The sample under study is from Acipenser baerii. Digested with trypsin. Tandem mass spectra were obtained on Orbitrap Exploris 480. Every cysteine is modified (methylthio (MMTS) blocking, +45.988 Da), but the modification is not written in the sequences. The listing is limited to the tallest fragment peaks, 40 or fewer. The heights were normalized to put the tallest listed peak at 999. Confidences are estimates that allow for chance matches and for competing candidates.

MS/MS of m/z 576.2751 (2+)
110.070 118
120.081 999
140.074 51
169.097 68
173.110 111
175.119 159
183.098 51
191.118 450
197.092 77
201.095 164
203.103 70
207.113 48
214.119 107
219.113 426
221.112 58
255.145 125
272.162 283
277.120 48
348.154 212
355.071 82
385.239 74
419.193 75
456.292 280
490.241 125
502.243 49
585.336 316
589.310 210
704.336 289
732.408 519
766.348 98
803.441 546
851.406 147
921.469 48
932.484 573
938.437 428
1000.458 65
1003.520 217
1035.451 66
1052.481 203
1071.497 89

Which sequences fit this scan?
VNSFDVWER 99%

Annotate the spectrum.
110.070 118 ?
120.081 999 immonium F
140.074 51 ?
169.097 68 ?
173.110 111 ?
175.119 159 y1
183.098 51 ?
191.118 450 ?
197.092 77 b2-NH3
201.095 164 ?
203.103 70 ?
207.113 48 ?
214.119 107 b2
219.113 426 ?
221.112 58 ?
255.145 125 ?
272.162 283 ?
277.120 48 ?
348.154 212 ?
355.071 82 ?
385.239 74 ?
419.193 75 ?
456.292 280 ?
490.241 125 y3
502.243 49 ?
585.336 316 ?
589.310 210 y4
704.336 289 y5
732.408 519 ?
766.348 98 ?
803.441 546 ?
851.406 147 y6
921.469 48 ?
932.484 573 ?
938.437 428 y7
1000.458 65 ?
1003.520 217 ?
1035.451 66 y8-NH3
1052.481 203 y8
1071.497 89 ?

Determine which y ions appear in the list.
y1, y3, y4, y5, y6, y7 and y8.